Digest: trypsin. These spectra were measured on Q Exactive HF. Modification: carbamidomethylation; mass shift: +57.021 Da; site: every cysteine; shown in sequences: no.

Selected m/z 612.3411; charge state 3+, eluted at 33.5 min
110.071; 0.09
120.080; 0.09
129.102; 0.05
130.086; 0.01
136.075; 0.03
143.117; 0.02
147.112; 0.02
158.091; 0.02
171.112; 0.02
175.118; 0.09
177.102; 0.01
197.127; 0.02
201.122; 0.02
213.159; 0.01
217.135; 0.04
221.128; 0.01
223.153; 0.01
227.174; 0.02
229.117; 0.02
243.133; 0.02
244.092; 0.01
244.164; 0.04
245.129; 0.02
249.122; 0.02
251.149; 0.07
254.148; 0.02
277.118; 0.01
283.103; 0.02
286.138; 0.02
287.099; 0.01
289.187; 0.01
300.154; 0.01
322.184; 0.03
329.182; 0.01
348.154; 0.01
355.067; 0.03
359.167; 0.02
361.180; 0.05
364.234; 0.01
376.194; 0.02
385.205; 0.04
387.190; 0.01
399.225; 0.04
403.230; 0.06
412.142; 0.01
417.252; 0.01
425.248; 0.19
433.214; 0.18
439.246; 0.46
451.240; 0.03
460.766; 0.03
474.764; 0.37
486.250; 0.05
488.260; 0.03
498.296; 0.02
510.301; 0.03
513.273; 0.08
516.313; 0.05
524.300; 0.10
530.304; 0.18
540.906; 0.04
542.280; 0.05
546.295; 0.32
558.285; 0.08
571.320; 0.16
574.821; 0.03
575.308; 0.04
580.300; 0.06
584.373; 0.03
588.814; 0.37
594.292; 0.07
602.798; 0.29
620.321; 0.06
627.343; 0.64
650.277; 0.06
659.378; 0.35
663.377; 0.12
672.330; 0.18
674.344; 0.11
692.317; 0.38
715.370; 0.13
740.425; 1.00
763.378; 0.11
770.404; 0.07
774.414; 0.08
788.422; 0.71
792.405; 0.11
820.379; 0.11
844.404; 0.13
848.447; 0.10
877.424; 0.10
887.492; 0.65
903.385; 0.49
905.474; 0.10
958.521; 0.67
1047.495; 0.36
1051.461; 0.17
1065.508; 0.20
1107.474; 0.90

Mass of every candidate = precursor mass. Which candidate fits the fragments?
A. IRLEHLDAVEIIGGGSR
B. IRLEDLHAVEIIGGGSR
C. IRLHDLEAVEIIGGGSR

IRLEDLHAVEIIGGGSR (B).

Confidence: confident
Assignments: 110.07 (imm. H); 143.12 (internal-AV-CO); 158.09 (y(1)-NH3); 171.11 (internal-AV); 175.12 (y(1)); 201.12 (internal-DL-CO); 223.15 (internal-LH-CO); 227.17 (internal-II); 229.12 (internal-DL); 243.13 (internal-LE); 251.15 (internal-LH); 300.15 (internal-AVE); 322.18 (internal-LHA); 359.17 (y(4)-NH3); 376.19 (y(4)); 433.21 (y(5)); 439.25 (b(7)^2); 474.76 (b(8)^2); 524.30 (b(9)^2); 546.30 (y(6)); 580.30 (b(10)-NH3^2); 588.81 (b(10)^2); 627.34 (b(5)); 659.38 (y(7)); 740.43 (b(6)); 770.40 (y(8)-H2O); 774.41 (y(15)-H2O^2); 788.42 (y(8)); 887.49 (y(9)); 958.52 (y(10))